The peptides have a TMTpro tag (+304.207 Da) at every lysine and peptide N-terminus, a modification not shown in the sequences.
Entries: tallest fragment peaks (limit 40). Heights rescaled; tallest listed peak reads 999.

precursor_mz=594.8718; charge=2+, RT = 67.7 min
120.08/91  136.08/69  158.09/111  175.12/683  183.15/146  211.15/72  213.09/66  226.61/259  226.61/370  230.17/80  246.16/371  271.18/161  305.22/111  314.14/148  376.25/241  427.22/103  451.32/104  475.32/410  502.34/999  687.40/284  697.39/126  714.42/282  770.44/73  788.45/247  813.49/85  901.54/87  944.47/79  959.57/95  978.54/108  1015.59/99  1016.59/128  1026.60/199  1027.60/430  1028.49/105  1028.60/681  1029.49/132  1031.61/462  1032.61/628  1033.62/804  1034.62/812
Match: AVPDTIIR [high]
Mods: only the fixed ones
Elemental formula: C47[13C]7H94N12[15N]2O15
Calculated mass: 1187.7199 Da
Share of listed intensity explained: 39%
Bonds covered: 6 of 7
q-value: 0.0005
Peaks accounted for:
- 502.34: y(4)+
- 175.12: y(1)+
- 475.32: b(2)+
- 687.40: b(4)+
- 714.42: y(6)+
- 788.45: b(5)+
- 376.25: b(1)+
- 271.18: y(2)-NH3+
- 314.14: int PDT
- 697.39: y(6)-NH3+
- 158.09: y(1)-NH3+
- 305.22: whole tag
- 427.22: int PDTI
- 901.54: b(6)+
- 813.49: y(7)+
- 770.44: b(5)-H2O+

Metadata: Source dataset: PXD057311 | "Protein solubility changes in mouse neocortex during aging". Biological source: Mus musculus. Recorded for this sample: run type: fraction series; material: neocortex; fraction: basic pH fraction 64. The proteins had been digested by trypsin. Instrument: Orbitrap Exploris 480 (fragmentation by HCD).